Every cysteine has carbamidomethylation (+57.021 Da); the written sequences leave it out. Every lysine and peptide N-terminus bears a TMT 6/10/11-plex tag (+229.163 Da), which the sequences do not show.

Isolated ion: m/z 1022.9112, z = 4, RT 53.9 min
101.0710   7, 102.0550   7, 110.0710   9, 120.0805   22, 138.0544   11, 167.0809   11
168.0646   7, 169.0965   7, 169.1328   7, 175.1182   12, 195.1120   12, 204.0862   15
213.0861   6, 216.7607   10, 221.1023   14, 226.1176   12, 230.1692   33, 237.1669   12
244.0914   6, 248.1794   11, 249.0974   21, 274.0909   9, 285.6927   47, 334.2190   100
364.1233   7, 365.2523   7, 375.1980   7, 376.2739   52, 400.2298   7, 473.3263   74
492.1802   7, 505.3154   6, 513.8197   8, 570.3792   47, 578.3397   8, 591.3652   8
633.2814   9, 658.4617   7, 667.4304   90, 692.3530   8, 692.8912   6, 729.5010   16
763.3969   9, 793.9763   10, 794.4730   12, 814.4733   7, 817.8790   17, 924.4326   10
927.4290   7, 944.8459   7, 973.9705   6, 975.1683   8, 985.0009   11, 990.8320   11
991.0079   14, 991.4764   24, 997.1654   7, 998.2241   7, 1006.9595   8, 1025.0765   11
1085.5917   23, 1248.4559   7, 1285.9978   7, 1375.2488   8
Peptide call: KAAPAEES[Phospho]S[Phospho]EEDDDDDDDDES[Phospho]EEEAPPPK
Conf.: likely
Ion assignments:
* 102.0550 = E immonium
* 169.0965 = internal-AP
* 195.1120 = internal-PP
* 230.1692 = cleaved tag
* 237.1669 = y_2++
* 285.6927 = y_3++
* 334.2190 = y_4++
* 365.2523 = b_3++
* 376.2739 = y_1
* 473.3263 = y_2
* 513.8197 = b_6++
* 570.3792 = y_3
* 578.3397 = b_7++
* 658.4617 = b_2
* 667.4304 = y_4
* 729.5010 = b_3

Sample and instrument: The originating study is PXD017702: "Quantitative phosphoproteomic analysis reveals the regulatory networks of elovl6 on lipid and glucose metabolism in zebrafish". The sample is from Danio rerio. Experimental condition: material: liver; extract: IMAC phosphopeptide enrichment; tmt mix: wild type and elovl6 knockout livers. Cleaved with trypsin. The peptide ions were fragmented by HCD; the mass spectrometer was Q Exactive Plus.